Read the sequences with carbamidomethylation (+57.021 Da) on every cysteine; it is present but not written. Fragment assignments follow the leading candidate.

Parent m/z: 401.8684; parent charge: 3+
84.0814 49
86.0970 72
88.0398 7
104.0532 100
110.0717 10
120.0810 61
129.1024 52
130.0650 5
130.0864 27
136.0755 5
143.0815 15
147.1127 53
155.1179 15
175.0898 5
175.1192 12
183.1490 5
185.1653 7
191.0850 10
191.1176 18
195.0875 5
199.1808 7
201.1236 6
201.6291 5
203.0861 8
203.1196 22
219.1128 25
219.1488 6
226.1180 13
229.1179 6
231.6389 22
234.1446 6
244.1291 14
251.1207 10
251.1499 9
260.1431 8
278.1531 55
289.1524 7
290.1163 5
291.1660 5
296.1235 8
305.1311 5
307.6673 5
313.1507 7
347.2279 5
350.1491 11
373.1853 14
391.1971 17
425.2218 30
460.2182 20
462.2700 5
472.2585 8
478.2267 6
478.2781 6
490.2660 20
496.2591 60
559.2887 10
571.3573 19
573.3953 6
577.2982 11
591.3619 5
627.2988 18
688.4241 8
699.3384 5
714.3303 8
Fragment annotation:
147.1127,y1
278.1531,y2
425.2218,y3
496.2591,y4
627.2988,y5
714.3303,y6
244.1291,b2
391.1971,b3
490.2660,b4
577.2982,b5
289.1524,b5^2
129.1024,y1-H2O
130.0864,y1-NH3
260.1431,y2-H2O
226.1180,b2-H2O
373.1853,b3-H2O
472.2585,b4-H2O
559.2887,b5-H2O
88.0398,a1
462.2700,a4
175.0898,internal MA-CO
191.1176,internal AF-CO
203.0861,internal MA
219.1128,internal AF
290.1163,internal SMA
84.0814,K-NH3 immonium
104.0532,M immonium
120.0810,F immonium
Top hit: DKFVSMAFMK, probability 0.99
Modifications: none; Precursor mass error: +0.5 ppm; Precursor neutral mass: 1202.583 Da; Order not fixed by the main ion series: D1-K2

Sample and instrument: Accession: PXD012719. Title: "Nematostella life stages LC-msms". This one is from Nematostella vectensis. The peptides come from proteins digested with trypsin. These are HCD spectra acquired on Q Exactive.